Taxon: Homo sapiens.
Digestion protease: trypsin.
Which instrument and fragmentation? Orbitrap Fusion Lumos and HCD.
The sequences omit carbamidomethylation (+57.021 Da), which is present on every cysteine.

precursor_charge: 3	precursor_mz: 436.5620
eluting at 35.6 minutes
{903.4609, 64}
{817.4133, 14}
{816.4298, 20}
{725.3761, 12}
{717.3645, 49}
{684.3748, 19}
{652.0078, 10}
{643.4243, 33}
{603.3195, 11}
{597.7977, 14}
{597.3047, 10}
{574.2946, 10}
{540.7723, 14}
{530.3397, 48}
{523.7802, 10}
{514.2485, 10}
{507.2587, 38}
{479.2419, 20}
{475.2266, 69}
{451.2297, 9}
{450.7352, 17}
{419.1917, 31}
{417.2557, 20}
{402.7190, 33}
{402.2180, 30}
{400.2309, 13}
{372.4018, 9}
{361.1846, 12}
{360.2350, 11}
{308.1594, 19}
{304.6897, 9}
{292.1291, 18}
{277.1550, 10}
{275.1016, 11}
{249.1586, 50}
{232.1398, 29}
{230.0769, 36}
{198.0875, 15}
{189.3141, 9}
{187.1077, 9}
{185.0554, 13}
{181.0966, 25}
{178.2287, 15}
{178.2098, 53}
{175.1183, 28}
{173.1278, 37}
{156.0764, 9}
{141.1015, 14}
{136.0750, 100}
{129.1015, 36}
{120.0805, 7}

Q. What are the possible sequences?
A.
1. IYQSVK[+114.0429]NEGR | 0.99

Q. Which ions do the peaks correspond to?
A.
* 136.08 = Y immonium
* 175.12 = y1
* 181.10 = y3++
* 187.11 = internal-SV
* 232.14 = y2
* 249.16 = a2
* 277.16 = b2
* 292.13 = internal-YQ
* 361.18 = y3
* 475.23 = y4
* 507.26 = y8-H2O++
* 574.29 = b5-NH3
* 597.80 = y9++
* 717.36 = y5
* 816.43 = y6
* 903.46 = y7

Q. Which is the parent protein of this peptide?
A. Helicase-like transcription factor (HLTF, Q14527), residues 677 to 686.

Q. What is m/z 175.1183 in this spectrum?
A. That peak, m/z 175.1183, is y1: the last residue (R), charge 1+.